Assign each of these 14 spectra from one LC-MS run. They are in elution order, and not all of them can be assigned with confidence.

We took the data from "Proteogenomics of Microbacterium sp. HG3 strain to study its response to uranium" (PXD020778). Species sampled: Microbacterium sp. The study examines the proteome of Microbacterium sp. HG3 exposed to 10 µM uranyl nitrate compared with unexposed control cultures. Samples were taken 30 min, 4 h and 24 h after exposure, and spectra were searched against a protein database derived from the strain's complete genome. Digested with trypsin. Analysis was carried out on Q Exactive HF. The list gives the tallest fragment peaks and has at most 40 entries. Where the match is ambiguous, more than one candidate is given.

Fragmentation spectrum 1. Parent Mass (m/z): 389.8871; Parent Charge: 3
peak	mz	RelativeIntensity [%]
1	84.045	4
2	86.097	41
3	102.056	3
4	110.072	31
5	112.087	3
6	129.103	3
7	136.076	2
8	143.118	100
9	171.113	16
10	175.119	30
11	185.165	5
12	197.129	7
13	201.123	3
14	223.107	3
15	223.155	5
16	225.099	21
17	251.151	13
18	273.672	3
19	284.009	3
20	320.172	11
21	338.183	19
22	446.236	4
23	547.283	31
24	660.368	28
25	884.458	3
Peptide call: AVISHLTGVDR, probability 99%
Chemical formula: C50H86N16O16 | Error: -1.1 ppm | Intensity explained: 92% | Observed mass: 1166.639 Da
Peak labels:
86.097 imm L/I
110.072 imm H
112.087 imm R-NH3
143.118 a2
171.113 b2
175.119 y1
201.123 int IS
223.155 int HL-CO
225.099 int SH
251.151 int HL
320.172 int ISH-H2O
338.183 int ISH
446.236 y4
547.283 y5
660.368 y6
884.458 y8

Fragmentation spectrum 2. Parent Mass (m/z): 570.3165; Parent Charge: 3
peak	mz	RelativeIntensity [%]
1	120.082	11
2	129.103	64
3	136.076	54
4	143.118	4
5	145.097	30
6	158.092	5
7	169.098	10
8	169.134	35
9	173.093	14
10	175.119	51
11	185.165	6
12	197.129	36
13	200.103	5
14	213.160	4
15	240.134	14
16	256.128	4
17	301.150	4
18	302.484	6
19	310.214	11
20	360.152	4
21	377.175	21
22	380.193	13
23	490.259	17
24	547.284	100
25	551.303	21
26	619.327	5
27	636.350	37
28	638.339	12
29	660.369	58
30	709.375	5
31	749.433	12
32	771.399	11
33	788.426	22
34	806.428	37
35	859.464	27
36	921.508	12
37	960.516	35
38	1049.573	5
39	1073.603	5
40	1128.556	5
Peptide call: KQLEHLTAQLGLSDR, probability 99%
Chemical formula: C73H125N23O24 | Error: +0.5 ppm | Intensity explained: 61% | Observed mass: 1707.928 Da
Peak labels:
145.097 int TA-CO
158.092 y1-NH3
173.093 int TA
175.119 y1
200.103 int AQ
240.134 b2-NH3
301.150 int TAQ
360.152 y3-NH3
377.175 y3
380.193 int LEH
490.259 y4
547.284 y5
619.327 b5-NH3
636.350 b5
660.369 y6
749.433 b6
771.399 y7-NH3
788.426 y7
859.464 y8
921.508 b8
960.516 y9
1049.573 b9
1073.603 y10

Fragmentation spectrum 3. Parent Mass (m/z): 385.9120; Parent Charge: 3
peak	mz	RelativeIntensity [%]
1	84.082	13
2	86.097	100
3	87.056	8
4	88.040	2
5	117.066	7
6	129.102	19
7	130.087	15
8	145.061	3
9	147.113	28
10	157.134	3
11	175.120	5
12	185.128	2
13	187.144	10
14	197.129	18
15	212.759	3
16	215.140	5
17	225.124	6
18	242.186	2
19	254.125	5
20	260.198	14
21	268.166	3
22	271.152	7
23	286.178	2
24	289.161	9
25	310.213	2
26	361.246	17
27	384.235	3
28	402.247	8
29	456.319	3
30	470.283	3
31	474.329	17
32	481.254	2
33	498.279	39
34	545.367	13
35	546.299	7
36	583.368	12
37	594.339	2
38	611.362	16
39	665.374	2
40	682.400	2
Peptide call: NRLNLALTLK, probability 99%
Chemical formula: C51H94N16O14 | Error: +0.5 ppm | Intensity explained: 88% | Observed mass: 1154.714 Da
Peak labels:
84.082 imm K-NH3
86.097 imm L/I
87.056 a1
129.102 y1-H2O
130.087 y1-NH3
147.113 y1
157.134 int LA-CO
185.128 int LA
187.144 int LT-CO
197.129 int LT-H2O
215.140 int LT
242.186 y2-H2O
254.125 b2-NH3
260.198 y2
268.166 int ALT-H2O
271.152 b2
286.178 int ALT
361.246 y3
384.235 b3
456.319 y4-H2O
470.283 a4
474.329 y4
481.254 b4-NH3
498.279 b4
545.367 y5
583.368 a5
594.339 b5-NH3
611.362 b5
665.374 b6-NH3
682.400 b6

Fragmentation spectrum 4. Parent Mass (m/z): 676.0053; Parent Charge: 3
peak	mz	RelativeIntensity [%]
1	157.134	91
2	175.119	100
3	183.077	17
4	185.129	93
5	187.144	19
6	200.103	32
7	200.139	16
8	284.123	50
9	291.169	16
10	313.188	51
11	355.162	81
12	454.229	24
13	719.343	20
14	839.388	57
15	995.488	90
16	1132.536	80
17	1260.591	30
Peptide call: IAQPADAVQHGVGYLSEDR, probability 90%
Chemical formula: C87H136N26O30 | Error: +1.2 ppm | Intensity explained: 90% | Observed mass: 2024.994 Da
Peak labels:
157.134 a2
175.119 y1
185.129 b2
200.103 int AQ
284.123 int PAD
313.188 b3
355.162 int PADA
454.229 int PADAV
839.388 y7
995.488 y9
1132.536 y10
1260.591 y11

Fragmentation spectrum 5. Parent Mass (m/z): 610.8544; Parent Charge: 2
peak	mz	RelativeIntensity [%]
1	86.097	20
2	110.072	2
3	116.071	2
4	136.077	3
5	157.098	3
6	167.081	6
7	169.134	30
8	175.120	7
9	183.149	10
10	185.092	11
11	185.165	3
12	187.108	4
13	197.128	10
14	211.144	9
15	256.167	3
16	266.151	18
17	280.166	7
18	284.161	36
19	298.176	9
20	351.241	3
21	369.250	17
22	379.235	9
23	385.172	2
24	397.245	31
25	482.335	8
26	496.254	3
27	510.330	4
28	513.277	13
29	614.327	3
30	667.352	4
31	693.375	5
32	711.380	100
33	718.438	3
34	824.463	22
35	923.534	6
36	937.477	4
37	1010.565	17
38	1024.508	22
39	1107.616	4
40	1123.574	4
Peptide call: IPSVLPTPPSGR, probability 99%
Chemical formula: C55H93N15O16 | Error: +1.5 ppm | Intensity explained: 80% | Observed mass: 1219.694 Da
Peak labels:
86.097 imm L/I
157.098 int PS-CO
167.081 int PS-H2O
175.120 y1
183.149 a2
185.092 int PS
187.108 int SV
211.144 b2
266.151 int PSV-H2O
280.166 b3-H2O
284.161 int PSV
298.176 b3
369.250 a4
379.235 b4-H2O
397.245 b4
482.335 a5
496.254 y5-NH3
510.330 b5
513.277 y5
614.327 y6
693.375 y7-H2O
711.380 y7
824.463 y8
923.534 y9
1010.565 y10
1107.616 y11

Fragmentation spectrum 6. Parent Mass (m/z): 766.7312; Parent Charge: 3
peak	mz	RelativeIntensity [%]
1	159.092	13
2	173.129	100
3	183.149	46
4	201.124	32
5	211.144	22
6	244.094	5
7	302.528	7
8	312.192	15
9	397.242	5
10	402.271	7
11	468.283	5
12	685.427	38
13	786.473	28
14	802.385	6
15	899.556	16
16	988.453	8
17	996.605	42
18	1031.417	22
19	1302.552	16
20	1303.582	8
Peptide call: TVYAHTEWQDAPITPSVLAAK, probability 90%
Chemical formula: C105H160N26O32 | Error: +1.1 ppm | Intensity explained: 88% | Observed mass: 2297.172 Da
Peak labels:
159.092 imm W
173.129 a2
183.149 int PI-CO
201.124 b2
211.144 int PI
244.094 int QD
312.192 int PIT
397.242 int PSVL
402.271 y4
468.283 int PSVLA
685.427 y7
786.473 y8
802.385 b7
899.556 y9
988.453 b8
996.605 y10

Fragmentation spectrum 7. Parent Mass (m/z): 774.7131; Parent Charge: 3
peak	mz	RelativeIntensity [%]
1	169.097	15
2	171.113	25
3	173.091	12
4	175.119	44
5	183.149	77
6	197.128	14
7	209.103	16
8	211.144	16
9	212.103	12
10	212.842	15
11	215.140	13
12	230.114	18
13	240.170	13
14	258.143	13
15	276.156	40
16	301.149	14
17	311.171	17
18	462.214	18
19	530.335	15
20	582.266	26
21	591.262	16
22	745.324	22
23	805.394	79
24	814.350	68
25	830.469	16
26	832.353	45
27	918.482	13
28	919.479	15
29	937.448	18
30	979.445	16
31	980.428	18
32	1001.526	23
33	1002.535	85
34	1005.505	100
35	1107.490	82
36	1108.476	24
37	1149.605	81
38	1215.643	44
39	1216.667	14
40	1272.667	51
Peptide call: HATSQGYSFAGPLSITLEADEK, probability 99%
Chemical formula: C102H156N26O36 | Error: -0.0 ppm | Intensity explained: 62% | Observed mass: 2321.117 Da
Peak labels:
173.091 int AT
183.149 int PL-CO
197.128 int IT-H2O
209.103 b2
211.144 int PL
215.140 int IT
258.143 y2-H2O
276.156 y2
462.214 y4
582.266 b6
591.262 y5
745.324 b7
805.394 y7
814.350 b8-H2O
832.353 b8
918.482 y8
979.445 b9
1005.505 y9
1107.490 b11
1215.643 y11
1272.667 y12

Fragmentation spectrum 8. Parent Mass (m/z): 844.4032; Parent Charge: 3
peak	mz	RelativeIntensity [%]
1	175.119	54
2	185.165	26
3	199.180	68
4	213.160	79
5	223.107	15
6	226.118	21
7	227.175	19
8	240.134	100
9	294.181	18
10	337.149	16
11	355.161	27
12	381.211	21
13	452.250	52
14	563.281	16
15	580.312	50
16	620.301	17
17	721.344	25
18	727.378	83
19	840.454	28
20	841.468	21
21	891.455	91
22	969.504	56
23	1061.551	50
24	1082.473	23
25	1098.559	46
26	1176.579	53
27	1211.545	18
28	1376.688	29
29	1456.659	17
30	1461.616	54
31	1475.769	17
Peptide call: EKDALDKFQDENEELFQASFK, probability 90%
Chemical formula: C112H167N27O40 | Error: +0.6 ppm | Intensity explained: 39% | Observed mass: 2530.188 Da
Peak labels:
240.134 b2-H2O
294.181 y2
355.161 b3-H2O
381.211 y3
452.250 y4
563.281 y5-NH3
580.312 y5
727.378 y6
840.454 y7
969.504 y8
1456.659 y12

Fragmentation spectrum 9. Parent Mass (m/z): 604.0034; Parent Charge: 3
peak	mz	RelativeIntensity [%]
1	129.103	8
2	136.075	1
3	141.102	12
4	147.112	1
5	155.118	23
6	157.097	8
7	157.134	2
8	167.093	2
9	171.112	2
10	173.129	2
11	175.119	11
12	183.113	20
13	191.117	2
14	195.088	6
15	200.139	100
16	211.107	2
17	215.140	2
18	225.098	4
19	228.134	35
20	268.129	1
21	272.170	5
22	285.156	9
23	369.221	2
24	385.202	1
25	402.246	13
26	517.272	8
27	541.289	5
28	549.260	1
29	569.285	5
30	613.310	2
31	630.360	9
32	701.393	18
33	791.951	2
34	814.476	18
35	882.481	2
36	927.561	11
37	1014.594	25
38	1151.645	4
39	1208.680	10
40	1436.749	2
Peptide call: NIGVAFGHSLLALDNLR, probability 99%
Chemical formula: C81H132N24O23 | Error: -0.7 ppm | Intensity explained: 77% | Observed mass: 1808.988 Da
Peak labels:
129.103 int GV-CO
157.097 int GV
167.093 int GH-CO
171.112 int IG
175.119 y1
195.088 int GH
200.139 a2
211.107 b2-NH3
225.098 int HS
228.134 b2
268.129 b3-NH3
285.156 b3
402.246 y3
517.272 y4
630.360 y5
701.393 y6
814.476 y7
927.561 y8
1014.594 y9
1151.645 y10
1208.680 y11

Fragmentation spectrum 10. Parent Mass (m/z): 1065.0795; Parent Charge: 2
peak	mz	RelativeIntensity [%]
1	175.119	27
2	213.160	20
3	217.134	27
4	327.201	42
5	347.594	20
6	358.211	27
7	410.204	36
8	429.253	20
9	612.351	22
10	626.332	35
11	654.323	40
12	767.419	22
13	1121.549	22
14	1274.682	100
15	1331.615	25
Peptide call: [Gln->pyro-Glu]-QLANPFLAPDLTPRPAATPR, probability 90%
Chemical formula: C97H153N27O27 | Error: +0.7 ppm | Intensity explained: 68% | Observed mass: 2128.144 Da
Peak labels:
175.119 y1
358.211 int PFL
410.204 b4
429.253 int PFLA
612.351 y6
626.332 a6
654.323 b6
767.419 b7
1274.682 y12-NH3

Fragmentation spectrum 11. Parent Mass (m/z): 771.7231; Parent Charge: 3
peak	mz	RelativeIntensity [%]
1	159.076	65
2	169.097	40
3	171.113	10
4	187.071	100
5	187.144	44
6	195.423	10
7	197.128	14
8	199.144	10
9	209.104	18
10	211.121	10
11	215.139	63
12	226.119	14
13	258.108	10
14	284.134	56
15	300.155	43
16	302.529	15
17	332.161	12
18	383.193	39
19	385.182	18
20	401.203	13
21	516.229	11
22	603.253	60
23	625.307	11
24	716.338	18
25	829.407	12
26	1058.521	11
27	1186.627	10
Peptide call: GELTLEQLDEKLDLLSMTHAG, probability 90%
Chemical formula: C99H165N25O36S | Error: -4.1 ppm | Intensity explained: 79% | Observed mass: 2312.147 Da
Peak labels:
159.076 a2
187.071 b2
187.144 int LT-CO
197.128 int LT-H2O
209.104 int HA
215.139 int LT
258.108 int EQ
284.134 y3
300.155 b3
332.161 int LSM
383.193 b4-H2O
385.182 y4
401.203 b4
516.229 y5
603.253 y6
716.338 y7

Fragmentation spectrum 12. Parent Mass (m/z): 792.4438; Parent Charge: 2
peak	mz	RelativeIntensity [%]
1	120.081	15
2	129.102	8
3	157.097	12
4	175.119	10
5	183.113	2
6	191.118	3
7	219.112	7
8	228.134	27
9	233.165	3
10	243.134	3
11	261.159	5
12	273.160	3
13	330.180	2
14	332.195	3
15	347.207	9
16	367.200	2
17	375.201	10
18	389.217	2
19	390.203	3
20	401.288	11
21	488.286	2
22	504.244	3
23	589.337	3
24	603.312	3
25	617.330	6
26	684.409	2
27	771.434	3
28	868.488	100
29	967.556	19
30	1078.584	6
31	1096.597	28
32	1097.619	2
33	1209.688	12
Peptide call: GVAFIEVPSPADILR, probability 99%
Chemical formula: C73H118N18O21 | Error: +0.7 ppm | Intensity explained: 94% | Observed mass: 1582.873 Da
Peak labels:
120.081 imm F
129.102 a2
157.097 b2
175.119 y1
191.118 int AF-CO
219.112 int AF
228.134 b3
233.165 int FI-CO
243.134 int IE
261.159 int FI
332.195 int AFI
347.207 a4
375.201 b4
390.203 int FIE
401.288 y3
488.286 b5
589.337 a6
617.330 b6
684.409 y6
771.434 y7
868.488 y8
967.556 y9
1078.584 y10-H2O
1096.597 y10
1209.688 y11

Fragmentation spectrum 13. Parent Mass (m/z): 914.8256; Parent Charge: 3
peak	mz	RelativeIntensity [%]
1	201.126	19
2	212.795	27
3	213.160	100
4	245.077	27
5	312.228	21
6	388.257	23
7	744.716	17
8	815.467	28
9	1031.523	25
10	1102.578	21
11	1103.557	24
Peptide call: VLVLEVMKLPENSDVKDIGDSSQVK, probability 60%
Observed mass: 2741.455 Da
Peak labels:
213.160 b2
312.228 b3

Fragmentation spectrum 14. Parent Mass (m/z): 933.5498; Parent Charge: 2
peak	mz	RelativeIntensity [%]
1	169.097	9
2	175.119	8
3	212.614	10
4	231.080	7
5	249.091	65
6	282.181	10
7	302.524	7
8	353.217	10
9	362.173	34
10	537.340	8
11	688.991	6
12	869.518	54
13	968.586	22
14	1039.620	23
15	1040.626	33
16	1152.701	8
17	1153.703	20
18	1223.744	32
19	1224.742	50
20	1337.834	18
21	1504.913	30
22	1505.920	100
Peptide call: M[Oxidation]TLPAIALAVPVIGQLSR, probability 90%
Chemical formula: C84H148N22O23S | Error: +2.3 ppm | Intensity explained: 57% | Observed mass: 1865.085 Da
Peak labels:
169.097 int PA
175.119 y1
231.080 b2-H2O
249.091 b2
282.181 int LPA
353.217 int PAIA
362.173 b3
537.340 int PAIALA
869.518 y8
968.586 y9
1039.620 y10
1152.701 y11
1223.744 y12
1504.913 y15